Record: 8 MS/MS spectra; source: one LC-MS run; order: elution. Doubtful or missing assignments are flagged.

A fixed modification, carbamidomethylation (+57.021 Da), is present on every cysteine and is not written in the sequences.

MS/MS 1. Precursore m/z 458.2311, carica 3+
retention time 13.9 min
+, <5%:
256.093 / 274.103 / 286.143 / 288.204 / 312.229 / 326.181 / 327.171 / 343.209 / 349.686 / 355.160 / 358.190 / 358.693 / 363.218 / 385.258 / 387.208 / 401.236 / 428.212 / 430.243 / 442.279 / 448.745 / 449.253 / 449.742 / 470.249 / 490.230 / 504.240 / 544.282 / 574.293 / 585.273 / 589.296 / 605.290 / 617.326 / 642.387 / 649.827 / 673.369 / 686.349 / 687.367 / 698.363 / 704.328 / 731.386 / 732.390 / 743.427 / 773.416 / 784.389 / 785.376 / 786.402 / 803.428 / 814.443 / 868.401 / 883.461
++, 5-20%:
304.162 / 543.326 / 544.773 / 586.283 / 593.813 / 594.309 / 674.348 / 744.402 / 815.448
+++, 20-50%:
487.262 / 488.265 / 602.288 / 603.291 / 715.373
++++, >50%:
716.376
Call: GQVN[Deamidated]RIDVADER
Confidence in the match: 65%
Lower-ranked matches: GQ[Deamidated]VNRIDVADER (5%); another sequence or form (30%)
Labelled peaks (top candidate):
286.14 y5-H2O++
304.16 y2
326.18 b6-H2O++
487.26 y8++
490.23 y4
544.77 y9++
589.30 y5
594.31 y10++
649.83 y11-NH3++
704.33 y6
784.39 b7
883.46 b8

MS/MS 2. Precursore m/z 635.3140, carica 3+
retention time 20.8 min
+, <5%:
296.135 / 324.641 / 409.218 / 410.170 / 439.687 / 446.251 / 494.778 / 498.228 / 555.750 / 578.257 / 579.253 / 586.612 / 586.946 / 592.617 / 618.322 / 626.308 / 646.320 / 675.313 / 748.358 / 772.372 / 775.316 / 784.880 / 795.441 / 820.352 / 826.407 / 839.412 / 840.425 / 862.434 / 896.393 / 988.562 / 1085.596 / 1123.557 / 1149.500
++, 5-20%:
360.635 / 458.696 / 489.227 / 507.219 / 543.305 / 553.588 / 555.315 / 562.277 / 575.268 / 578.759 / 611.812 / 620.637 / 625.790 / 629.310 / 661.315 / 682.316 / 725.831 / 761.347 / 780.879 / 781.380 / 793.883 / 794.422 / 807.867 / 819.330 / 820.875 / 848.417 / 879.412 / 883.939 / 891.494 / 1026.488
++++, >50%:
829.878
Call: HASLTGDVPPPPAAPPDVK and a potassium ion in place of a proton (+37.956 Da), position not fixed by the fragments
Confidence in the match: 90%
Labelled peaks:
296.14 b3
360.64 b7++
409.22 b4
410.17 b8++
446.25 y9++
458.70 b9++
494.78 y10++
498.23 b10-H2O++
507.22 b10++
543.31 y11++
555.32 y5
555.75 b11++
629.31 precursor-H2O+++
675.31 b14++
748.36 y15++
772.37 b16++
819.33 b8
820.88 b17-H2O++
829.88 b17++
839.41 y17-H2O++
848.42 y17++
879.41 b18++
883.94 y18++
891.49 y9
988.56 y10
1085.60 y11

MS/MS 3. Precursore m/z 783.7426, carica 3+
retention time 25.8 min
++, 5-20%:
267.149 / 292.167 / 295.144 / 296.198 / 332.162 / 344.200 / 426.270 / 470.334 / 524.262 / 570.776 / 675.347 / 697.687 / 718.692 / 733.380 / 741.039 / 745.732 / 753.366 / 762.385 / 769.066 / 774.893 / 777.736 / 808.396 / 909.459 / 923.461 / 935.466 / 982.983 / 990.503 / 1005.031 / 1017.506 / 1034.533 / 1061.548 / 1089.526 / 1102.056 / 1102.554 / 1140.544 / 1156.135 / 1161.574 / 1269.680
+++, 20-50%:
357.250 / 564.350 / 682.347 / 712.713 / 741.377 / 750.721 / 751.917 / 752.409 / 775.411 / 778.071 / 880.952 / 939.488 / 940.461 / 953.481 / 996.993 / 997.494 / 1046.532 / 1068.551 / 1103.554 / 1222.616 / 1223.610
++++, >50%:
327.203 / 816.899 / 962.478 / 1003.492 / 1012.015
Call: VNIVYKPATGNAQEQVELPLK and a calcium ion in place of two protons (+37.947 Da), position not fixed by the fragments
Confidence in the match: 40%
Lower-ranked matches: another sequence or form (60%)
Labelled peaks:
292.17 YK internal
327.20 b3
357.25 y3
426.27 b4
470.33 y4
750.72 y20+++
753.37 b14-H2O++
777.74 precursor-H2O+++
778.07 precursor-NH3+++
808.40 y15-NH3++
816.90 y15++
880.95 y16++
953.48 y17-H2O++
962.48 y17++
996.99 b18++
997.49 b18++ isotope
1003.49 y18-NH3++
1012.02 y18++
1068.55 y19++
1102.06 b20++
1102.55 b20++ isotope
1103.55 y9-H2O

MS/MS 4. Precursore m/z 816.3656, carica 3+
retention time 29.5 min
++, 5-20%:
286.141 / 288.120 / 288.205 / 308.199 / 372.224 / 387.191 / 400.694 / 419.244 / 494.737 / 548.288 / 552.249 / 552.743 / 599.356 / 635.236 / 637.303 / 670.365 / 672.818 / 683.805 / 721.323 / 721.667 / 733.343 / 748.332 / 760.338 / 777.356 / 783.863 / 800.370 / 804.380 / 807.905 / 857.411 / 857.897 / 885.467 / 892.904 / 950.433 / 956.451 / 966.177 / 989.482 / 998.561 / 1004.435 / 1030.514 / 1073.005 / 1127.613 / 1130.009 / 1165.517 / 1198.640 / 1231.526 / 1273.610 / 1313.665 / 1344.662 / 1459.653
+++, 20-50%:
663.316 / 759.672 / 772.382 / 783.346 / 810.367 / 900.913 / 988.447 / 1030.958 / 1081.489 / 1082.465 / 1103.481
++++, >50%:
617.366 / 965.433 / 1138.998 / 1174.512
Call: no reliable match

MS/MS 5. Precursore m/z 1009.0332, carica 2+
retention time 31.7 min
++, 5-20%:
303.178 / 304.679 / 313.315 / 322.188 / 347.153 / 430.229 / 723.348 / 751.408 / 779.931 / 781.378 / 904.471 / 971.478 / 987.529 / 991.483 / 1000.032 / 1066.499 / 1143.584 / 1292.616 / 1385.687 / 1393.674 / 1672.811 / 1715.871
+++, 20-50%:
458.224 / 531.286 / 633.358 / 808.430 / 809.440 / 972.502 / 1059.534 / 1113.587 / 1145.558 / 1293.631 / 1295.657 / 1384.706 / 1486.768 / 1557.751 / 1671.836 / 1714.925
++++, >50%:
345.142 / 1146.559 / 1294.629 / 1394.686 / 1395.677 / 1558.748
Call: VLVLADAAEPVTGIDVEGAR with a sodium ion in place of a proton (+21.982 Da); the site is not settled
Confidence in the match: 40%
Lower-ranked matches: another sequence or form (60%)
Labelled peaks:
303.18 y3
531.29 y5
633.36 b6
904.47 b9
1000.03 precursor-H2O++
1113.59 y11
1295.66 y13-H2O
1384.71 y14
1486.77 b15

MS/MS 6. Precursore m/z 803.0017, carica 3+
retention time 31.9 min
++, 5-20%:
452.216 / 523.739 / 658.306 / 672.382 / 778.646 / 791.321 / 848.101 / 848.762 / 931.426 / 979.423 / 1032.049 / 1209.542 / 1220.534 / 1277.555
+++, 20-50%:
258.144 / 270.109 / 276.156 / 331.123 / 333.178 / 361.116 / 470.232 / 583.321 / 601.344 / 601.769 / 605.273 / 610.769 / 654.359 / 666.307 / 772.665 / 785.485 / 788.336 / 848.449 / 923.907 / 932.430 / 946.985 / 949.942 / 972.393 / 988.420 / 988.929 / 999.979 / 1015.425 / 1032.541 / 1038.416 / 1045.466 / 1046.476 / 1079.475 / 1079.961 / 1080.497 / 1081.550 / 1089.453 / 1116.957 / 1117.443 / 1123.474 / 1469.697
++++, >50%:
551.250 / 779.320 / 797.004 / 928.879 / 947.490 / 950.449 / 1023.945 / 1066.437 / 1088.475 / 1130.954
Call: no peptide assigned

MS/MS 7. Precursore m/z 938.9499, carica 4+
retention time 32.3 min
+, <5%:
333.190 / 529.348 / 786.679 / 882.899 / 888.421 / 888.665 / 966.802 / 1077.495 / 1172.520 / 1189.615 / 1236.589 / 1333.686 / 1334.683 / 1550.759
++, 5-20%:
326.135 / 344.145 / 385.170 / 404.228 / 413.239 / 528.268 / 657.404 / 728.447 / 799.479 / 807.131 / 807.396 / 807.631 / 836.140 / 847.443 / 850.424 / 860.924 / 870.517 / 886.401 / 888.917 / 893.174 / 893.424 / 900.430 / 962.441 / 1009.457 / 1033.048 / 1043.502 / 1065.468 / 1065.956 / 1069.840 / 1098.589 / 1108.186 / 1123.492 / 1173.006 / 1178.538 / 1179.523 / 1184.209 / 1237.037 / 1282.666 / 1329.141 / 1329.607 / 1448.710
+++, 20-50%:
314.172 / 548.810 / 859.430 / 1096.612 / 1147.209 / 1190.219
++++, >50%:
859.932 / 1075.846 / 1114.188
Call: AIEVDPTEAEAHRDAALCQLELGEPEAAAQLLQR plus a calcium ion in place of two protons (+37.947 Da), site not determined
Confidence in the match: 40%
Lower-ranked matches: another sequence or form (60%)
Labelled peaks:
314.17 b3
326.14 EVD-H2O internal
344.15 EVD internal
413.24 b4
528.27 b5
529.35 y4
548.81 y10++
657.40 y5
728.45 y6
786.68 b21+++
799.48 y7
870.52 y8
886.40 b24+++
966.80 y26+++
1043.50 y28+++
1075.85 y29+++
1096.61 y10
1114.19 y30+++
1147.21 y31+++
1179.52 b21++
1190.22 y32+++
1236.59 y22-H2O++
1282.67 y12

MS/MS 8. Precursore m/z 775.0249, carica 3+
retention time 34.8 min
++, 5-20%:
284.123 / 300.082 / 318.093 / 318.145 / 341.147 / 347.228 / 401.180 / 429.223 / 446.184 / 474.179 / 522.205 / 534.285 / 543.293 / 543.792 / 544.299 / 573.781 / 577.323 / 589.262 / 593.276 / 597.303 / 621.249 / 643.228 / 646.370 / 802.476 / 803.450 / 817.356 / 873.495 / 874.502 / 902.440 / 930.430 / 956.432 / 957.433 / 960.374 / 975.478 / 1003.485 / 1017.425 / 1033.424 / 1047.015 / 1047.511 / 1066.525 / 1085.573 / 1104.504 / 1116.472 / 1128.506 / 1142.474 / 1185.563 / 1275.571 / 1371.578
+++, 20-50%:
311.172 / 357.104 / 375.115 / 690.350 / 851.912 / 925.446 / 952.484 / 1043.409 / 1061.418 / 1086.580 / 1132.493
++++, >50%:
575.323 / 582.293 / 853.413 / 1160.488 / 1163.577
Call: none found

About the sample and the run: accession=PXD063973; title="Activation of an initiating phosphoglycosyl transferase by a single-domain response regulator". Material from Myxococcus xanthus DK 1622 was analysed. Experimental condition: strain: DK1622 background; material: cells. Proteolysis: trypsin. Note that the data were acquired on Orbitrap Exploris 480 with HCD fragmentation.